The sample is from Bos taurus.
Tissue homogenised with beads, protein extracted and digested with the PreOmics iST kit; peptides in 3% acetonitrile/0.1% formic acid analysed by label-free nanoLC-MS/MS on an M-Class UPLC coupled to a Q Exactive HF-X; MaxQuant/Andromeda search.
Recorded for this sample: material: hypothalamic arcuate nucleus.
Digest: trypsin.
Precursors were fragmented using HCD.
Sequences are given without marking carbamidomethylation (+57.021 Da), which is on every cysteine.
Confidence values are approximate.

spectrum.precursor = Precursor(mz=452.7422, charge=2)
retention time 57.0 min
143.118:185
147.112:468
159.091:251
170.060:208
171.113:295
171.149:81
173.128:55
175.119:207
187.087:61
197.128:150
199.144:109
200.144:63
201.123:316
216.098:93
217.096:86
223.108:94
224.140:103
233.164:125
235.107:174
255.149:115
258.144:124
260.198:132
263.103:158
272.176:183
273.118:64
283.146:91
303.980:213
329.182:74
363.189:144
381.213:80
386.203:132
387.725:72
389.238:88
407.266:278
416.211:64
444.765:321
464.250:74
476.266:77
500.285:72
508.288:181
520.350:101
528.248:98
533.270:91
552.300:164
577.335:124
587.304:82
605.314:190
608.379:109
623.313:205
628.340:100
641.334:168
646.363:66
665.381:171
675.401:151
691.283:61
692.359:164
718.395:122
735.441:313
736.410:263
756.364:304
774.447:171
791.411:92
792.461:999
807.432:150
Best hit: WIELTDK
Chance of being right: 90%
Other candidates: none close
Explained intensity: 15%; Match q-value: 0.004; Source protein: Microtubule actin crosslinking factor 1 (MACF1, A0AAA9T0L5); Position in protein: 4666-4672
Annotation:
- y1, 147.112
- imm. W, 159.091
- a2, 272.176
- y3, 363.189
- y4, 476.266
- y5-H2O, 587.304
- y5, 605.314
- y6, 718.395